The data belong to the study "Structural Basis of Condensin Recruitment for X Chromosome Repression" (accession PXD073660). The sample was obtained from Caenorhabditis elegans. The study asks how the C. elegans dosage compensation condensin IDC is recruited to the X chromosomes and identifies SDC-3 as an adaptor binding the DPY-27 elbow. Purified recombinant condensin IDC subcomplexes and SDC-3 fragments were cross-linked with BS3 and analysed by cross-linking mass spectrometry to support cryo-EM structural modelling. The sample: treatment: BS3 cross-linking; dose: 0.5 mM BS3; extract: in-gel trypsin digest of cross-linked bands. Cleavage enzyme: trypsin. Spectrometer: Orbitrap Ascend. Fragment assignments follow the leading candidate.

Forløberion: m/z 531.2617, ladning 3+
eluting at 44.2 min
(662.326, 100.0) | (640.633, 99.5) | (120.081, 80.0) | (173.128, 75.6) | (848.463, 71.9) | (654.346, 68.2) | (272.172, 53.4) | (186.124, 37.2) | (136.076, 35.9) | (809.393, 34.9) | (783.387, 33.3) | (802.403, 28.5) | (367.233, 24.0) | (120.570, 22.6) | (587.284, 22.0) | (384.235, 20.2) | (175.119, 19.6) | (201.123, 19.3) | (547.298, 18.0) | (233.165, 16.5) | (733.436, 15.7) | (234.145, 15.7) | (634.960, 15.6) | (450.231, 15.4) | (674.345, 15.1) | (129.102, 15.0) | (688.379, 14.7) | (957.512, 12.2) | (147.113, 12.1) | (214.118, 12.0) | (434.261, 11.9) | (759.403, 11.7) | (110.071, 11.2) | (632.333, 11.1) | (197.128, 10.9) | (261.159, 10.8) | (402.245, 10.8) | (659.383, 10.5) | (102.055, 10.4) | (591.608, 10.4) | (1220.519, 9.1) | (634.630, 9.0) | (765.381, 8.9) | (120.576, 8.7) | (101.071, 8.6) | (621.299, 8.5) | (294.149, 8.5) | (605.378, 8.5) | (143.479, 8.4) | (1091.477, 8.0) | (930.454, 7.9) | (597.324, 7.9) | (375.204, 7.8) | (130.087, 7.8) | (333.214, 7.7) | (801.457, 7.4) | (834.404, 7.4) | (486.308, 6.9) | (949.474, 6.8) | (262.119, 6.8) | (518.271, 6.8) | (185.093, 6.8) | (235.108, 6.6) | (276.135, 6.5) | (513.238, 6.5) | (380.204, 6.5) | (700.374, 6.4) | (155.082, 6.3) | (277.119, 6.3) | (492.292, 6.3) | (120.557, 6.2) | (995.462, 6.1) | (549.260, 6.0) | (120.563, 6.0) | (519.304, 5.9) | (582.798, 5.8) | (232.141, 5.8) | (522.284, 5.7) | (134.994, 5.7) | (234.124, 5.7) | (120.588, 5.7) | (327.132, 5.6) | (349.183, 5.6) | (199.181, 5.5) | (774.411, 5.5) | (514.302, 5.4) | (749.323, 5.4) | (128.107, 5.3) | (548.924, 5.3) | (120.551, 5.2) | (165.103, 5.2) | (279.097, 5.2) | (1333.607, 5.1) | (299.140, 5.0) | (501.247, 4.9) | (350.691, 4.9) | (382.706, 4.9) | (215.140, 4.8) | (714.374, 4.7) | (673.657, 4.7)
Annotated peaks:
- 102.055: immonium E
- 120.081: immonium F
- 129.102: a1
- 130.087: y1-NH3
- 136.076: b3++
- 147.113: y1
- 186.124: a2
- 214.118: b2
- 234.145: y2
- 333.214: y3
- 434.261: y4
- 597.324: y5
- 654.346: y6
- 765.381: y7-H2O
- 783.387: y7
- 809.393: b7
- 930.454: y8
Best hit: K[Formyl]GGLYDFEGYTVSK - moderate, 65% or [Formyl]-KGGLYDFEGYTVSK - very weak, 15% or another sequence or form - very weak, 20%
The site of the modification is ambiguous.
From protein: Mitotic chromosome and X-chromosome-associated protein mix-1 (mix-1, Q09591) | Position in protein: 966-979 | Protein's organism: Caenorhabditis elegans | Observed mass: 1590.763 Da